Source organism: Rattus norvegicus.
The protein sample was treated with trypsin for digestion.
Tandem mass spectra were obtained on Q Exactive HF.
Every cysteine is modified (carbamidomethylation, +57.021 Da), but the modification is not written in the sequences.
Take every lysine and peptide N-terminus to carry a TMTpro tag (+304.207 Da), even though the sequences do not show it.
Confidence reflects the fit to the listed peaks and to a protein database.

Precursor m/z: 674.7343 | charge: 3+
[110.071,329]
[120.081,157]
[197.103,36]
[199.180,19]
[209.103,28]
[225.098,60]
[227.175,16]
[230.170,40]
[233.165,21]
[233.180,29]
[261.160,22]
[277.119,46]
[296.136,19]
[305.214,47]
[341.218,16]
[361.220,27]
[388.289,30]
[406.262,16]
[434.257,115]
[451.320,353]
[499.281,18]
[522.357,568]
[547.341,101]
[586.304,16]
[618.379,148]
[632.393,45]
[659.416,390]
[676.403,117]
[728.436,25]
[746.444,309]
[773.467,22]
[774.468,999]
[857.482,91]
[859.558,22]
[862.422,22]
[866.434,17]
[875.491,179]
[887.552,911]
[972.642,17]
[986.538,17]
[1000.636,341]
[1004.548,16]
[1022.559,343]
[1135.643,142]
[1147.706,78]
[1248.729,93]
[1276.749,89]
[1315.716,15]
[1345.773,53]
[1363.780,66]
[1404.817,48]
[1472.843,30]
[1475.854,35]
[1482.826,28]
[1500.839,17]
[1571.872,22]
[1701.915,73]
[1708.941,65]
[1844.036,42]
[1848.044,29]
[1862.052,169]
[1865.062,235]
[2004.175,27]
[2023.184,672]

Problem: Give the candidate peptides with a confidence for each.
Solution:
- ELAGVLIFESHAK, 99%

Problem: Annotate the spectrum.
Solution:
110.071: immonium H
120.081: immonium F
197.103: internal SH-CO
199.180: internal LI-CO
209.103: internal HA
225.098: internal SH
227.175: internal LI
233.165: internal IF-CO
261.160: internal IF
277.119: internal FE
296.136: internal SHA
305.214: tag ion
341.218: internal LAGV
406.262: a1
434.257: b1
451.320: y1
522.357: y2
547.341: b2
618.379: b3
659.416: y3
728.436: y4-H2O
746.444: y4
774.468: b5
857.482: y5-H2O
859.558: a6
875.491: y5
887.552: b6
972.642: a7
1000.636: b7
1004.548: y6-H2O
1022.559: y6
1135.643: y7
1147.706: b8
1248.729: y8
1276.749: b9
1345.773: b10-H2O
1363.780: b10
1404.817: y10
1472.843: a11
1475.854: y11
1482.826: b11-H2O
1500.839: b11
1571.872: b12

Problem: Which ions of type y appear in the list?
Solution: y1, y2, y3, y4, y5, y6, y7, y8, y10 and y11.

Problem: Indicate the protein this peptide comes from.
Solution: Rap guanine nucleotide exchange factor 4 (Rapgef4, D3KR63), residues 367 to 379.